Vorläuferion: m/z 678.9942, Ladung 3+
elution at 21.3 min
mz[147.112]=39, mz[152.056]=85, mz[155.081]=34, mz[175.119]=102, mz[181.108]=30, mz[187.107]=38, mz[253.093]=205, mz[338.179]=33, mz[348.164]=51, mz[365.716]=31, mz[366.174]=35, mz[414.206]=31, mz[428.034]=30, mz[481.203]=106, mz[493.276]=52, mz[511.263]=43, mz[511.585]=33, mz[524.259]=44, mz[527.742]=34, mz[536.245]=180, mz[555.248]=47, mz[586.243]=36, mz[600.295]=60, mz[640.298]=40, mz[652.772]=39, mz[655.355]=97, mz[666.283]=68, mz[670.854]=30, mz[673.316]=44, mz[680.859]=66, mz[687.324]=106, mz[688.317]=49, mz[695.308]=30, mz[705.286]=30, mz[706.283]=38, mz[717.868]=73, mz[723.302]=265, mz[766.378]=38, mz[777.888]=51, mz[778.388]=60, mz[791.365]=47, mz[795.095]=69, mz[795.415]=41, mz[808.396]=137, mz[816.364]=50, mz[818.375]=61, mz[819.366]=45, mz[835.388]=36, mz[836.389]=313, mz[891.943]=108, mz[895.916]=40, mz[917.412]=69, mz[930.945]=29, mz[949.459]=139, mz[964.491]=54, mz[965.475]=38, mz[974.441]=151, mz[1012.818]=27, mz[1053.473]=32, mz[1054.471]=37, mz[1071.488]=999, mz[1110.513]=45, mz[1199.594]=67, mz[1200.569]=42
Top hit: HDLDGQGLKPGTEYWYR [confident, 99%]
Mods: none; Calculated monoisotopic mass: 2033.9595 Da; Precursor mass error: +0.6 ppm; Cleavages seen: 15 of 16; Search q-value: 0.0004; Protein: Alkaline phosphatase (CCNA_00487, A0A0H3C5Z5); Location: 100-116; Protein's organism: Caulobacter vibrioides
Labelled peaks:
155.081 PG internal
175.119 y1
253.093 b2
338.179 y2
348.164 b3-H2O
366.174 b3
481.203 b4
524.259 y3
527.742 y8-NH3(2+)
536.245 y8(2+)
600.295 y9(2+)
666.283 b6
673.316 precursor-NH3(3+)
687.324 y4
695.308 a7
705.286 b7-H2O
706.283 b7-NH3
723.302 b7
777.888 y13(2+)
778.388 y13(2+) M+1
808.396 a8
816.364 y5
818.375 b8-H2O
819.366 b8-NH3
836.389 b8
891.943 y15(2+)
917.412 y6
949.459 y16(2+)
964.491 b9
974.441 y7
1053.473 y8-H2O
1054.471 y8-NH3
1071.488 y8
1199.594 y9

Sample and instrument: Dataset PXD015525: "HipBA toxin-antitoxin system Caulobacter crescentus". The material is from Caulobacter vibrioides NA1000. Proteolytic enzyme: trypsin. Fragmentation was carried out by HCD, with Q Exactive as the instrument.